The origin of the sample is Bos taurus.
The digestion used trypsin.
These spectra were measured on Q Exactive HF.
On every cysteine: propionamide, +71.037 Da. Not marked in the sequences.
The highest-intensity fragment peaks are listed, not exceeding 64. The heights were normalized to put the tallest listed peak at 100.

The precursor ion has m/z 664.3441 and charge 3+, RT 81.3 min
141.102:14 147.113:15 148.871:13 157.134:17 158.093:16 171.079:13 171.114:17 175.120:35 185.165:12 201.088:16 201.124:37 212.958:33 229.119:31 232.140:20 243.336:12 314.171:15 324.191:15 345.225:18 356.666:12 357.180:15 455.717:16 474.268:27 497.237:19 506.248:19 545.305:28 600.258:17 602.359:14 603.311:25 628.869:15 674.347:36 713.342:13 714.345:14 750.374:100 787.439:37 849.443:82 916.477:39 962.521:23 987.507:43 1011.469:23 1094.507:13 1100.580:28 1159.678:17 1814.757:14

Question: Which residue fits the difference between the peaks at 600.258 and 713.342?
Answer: Difference 113.084, in line with leucine or isoleucine (L/I) (residue mass 113.084).

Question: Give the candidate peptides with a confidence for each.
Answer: {"TPSEGAGLQSTLVFEEIGR": 0.90}

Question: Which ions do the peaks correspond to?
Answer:
y1-NH3 158.09
a2 171.11
y1 175.12
y2 232.14
y3 345.23
y4 474.27
b7 600.26
y5 603.31
b8 713.34
y6 750.37
y7 849.44
y8 962.52
b11-H2O 1011.47
Likely co-fragmented peptide: EVLAELEALEGR, 2+, precursor 664.86. Ions: b2 229.12, y5 545.31, y6 674.35, y8 916.48, y9 987.51